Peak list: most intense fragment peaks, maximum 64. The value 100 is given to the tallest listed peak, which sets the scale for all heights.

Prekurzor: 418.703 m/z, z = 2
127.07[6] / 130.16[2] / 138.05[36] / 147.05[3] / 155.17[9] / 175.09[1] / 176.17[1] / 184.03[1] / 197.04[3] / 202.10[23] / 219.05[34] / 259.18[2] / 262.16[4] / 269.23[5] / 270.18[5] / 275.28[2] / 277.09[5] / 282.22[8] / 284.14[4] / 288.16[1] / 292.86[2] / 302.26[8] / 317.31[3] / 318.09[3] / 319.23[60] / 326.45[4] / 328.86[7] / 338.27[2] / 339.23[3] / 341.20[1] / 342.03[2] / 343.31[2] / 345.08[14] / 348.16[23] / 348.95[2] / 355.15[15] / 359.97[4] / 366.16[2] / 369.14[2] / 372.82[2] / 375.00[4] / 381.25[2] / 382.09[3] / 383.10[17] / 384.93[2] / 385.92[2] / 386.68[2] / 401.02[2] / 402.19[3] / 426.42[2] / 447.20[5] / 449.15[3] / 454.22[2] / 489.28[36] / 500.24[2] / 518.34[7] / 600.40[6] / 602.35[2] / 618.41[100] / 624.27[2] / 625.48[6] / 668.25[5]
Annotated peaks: [(262.16, "y_2 +SR"), (319.23, "y_3 +G"), (489.28, "y_5 +AV"), (618.41, "y_6 +E"), (383.10, "y_7^2+ +M[Oxidation]"), (219.05, "b_2 +AM[Oxidation]"), (348.16, "b_3 +E"), (518.34, "b_5 +AV"), (302.26, "y_3-NH3"), (600.40, "y_6-H2O"), (202.10, "b_2-NH3")]
Interpretation: AM[Oxidation]EAVGSR [secure, 99%]
PTMs: oxidation on M2; Formula: C32H57N11O13S; Calculated monoisotopic mass: 835.3858 Da; Cleavages seen: 5 of 7

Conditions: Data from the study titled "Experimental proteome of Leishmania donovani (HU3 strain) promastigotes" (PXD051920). The sample derives from Leishmania donovani. Digestion was done with trypsin. The measurements were made on LTQ Orbitrap Velos. Low-resolution MS/MS; allow 0.5 m/z on fragment masses.